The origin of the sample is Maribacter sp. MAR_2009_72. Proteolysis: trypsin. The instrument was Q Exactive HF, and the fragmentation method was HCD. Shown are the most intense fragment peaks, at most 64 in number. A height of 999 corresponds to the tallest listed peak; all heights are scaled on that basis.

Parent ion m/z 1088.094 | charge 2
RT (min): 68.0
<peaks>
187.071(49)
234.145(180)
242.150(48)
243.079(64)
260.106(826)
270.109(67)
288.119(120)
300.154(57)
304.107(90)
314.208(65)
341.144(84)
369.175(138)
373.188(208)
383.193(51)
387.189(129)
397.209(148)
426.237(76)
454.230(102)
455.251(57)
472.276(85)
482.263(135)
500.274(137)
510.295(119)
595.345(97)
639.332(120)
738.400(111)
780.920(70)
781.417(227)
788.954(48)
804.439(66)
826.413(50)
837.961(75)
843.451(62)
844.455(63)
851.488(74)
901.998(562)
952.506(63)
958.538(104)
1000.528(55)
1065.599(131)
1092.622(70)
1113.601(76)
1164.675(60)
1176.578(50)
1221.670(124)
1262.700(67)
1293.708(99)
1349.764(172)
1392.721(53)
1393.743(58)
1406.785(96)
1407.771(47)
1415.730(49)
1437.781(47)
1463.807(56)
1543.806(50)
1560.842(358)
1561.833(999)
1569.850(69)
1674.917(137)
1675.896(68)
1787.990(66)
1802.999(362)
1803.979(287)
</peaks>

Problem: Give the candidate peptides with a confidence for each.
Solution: MQIPENIKEQLIVELYSK
Estimated probability: 99%

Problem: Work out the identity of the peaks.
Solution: 234.145 (y2), 397.209 (y3), 510.295 (y4), 639.332 (y5), 738.400 (y6), 851.488 (y7), 1092.622 (y9), 1221.670 (y10), 1349.764 (y11), 788.954 (y13^2), 1802.999 (y15), 901.998 (y15^2), 958.538 (y16^2), 260.106 (b2), 373.188 (b3), 826.413 (b7), 1437.781 (b12), 844.455 (y14-H2O^2), 243.079 (b2-NH3), 242.150 (int. QI), 341.144 (int. PEN), 454.230 (int. IPEN)